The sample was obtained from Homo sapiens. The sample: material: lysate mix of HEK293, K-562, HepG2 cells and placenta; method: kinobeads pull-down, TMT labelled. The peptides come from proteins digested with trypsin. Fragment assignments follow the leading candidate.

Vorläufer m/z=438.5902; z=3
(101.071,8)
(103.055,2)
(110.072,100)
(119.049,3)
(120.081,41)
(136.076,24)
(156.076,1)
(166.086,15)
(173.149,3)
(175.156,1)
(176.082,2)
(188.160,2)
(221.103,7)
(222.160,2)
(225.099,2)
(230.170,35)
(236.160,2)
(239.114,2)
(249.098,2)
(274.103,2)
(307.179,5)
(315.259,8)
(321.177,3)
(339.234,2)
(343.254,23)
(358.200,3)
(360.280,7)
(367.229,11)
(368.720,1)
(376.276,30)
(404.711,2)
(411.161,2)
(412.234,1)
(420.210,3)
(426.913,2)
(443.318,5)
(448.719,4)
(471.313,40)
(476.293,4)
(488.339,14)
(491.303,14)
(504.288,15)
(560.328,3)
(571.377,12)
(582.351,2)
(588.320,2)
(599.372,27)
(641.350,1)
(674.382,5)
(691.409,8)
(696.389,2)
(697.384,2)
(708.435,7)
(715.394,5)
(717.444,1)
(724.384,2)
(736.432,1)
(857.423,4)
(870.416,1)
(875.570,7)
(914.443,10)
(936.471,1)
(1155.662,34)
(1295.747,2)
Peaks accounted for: 101.07 imm. Q | 110.07 imm. H | 225.10 int HS | 230.17 tag ion | 315.26 a1 | 343.25 b1 | 358.20 y4²⁺ | 368.72 b4²⁺ | 376.28 y1 | 412.23 b5²⁺ | 443.32 a2 | 471.31 b2 | 491.30 y2 | 560.33 y3-H2O | 571.38 a3 | 582.35 b3-NH3 | 599.37 b3 | 697.38 y4-H2O | 708.44 a4 | 715.39 y4 | 736.43 b4
First choice: [+229.1629]-LQQHSDK[+229.1629] (prob. 98%)
Modified residues: a TMT 6/10/11-plex tag on the N-terminus and a TMT 6/10/11-plex tag on K7 | Calculated monoisotopic mass: 1312.7505 Da | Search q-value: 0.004 | Species: Homo sapiens | Order taken from the database: none